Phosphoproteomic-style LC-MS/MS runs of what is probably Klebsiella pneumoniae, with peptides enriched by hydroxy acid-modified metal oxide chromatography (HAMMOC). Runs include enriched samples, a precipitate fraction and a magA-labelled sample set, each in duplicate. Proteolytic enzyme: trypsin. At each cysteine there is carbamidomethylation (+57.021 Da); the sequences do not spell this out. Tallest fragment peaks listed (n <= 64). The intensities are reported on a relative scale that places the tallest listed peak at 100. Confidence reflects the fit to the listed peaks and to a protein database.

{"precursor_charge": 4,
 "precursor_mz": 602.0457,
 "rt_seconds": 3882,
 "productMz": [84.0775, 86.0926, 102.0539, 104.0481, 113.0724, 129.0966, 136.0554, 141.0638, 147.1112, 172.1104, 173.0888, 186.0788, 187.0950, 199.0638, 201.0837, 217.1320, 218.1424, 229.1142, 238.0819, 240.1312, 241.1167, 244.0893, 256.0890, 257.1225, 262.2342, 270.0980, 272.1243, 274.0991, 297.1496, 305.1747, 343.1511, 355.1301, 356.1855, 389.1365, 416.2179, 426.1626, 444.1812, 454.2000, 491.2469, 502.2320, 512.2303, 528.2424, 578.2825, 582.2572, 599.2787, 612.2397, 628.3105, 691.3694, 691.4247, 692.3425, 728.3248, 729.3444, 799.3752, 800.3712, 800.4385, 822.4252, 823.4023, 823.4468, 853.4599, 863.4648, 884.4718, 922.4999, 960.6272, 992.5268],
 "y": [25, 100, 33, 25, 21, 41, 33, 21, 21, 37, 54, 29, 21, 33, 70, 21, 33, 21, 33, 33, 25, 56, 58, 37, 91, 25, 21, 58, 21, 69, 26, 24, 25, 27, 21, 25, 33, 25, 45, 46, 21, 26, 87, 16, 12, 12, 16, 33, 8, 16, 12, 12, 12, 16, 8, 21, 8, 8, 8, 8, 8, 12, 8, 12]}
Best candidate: AEAGDVANAILDGTDAVMLSGESAK, probability 0.80 or AEAGDVANAIIDGTDAVMLSGESAK, probability 0.15
I/L variants: identical fragment masses.
Assignments, assuming the first: 147.1112: y1, 218.1424: y2, 305.1747: y3, 491.2469: y5, 578.2825: y6, 691.3694: y7, 822.4252: y8, 992.5268: y10, 201.0837: b2, 272.1243: b3, 444.1812: b5, 728.3248: b8, 799.3752: b9, 416.2179: y4-H2O, 426.1626: b5-H2O, 173.0888: a2, 244.0893: internal AGD, 257.1225: internal ANA, 389.1365: internal DGTD, 102.0539: imm. E